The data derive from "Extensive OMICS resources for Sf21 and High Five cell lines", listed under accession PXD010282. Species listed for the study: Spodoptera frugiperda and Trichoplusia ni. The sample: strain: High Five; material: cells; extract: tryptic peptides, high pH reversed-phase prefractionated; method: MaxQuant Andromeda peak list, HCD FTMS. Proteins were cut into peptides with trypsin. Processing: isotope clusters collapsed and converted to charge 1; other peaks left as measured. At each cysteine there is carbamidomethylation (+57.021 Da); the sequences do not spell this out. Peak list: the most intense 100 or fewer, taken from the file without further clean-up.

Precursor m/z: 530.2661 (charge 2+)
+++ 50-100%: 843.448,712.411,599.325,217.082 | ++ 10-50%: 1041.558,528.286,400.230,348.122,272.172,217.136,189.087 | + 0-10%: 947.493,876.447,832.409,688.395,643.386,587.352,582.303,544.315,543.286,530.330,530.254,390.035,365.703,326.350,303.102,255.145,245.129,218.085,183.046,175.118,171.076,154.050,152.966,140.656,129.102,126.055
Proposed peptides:
  SEMIAQQPR | 0.99
Monoisotopic mass: 1058.5179 Da | Explained intensity: 83% | Cleavages seen: 7 of 8 | From protein: Exportin-7-B isoform X1 (LOC113505558, A0A7E5WTJ2) | Position in protein: 1032-1040 | Organism: Trichoplusia ni | Order not fixed by the main ion series: S1-E2
What each peak is: 175.12 is y1, 189.09 is a2, 217.08 is b2, 217.14 is internal MI-CO, 218.09 is b2 13C, 245.13 is internal MI, 255.15 is y2-NH3, 272.17 is y2, 348.12 is b3, 400.23 is y3, 528.29 is y4, 582.30 is y5-NH3, 599.33 is y5, 712.41 is y6, 843.45 is y7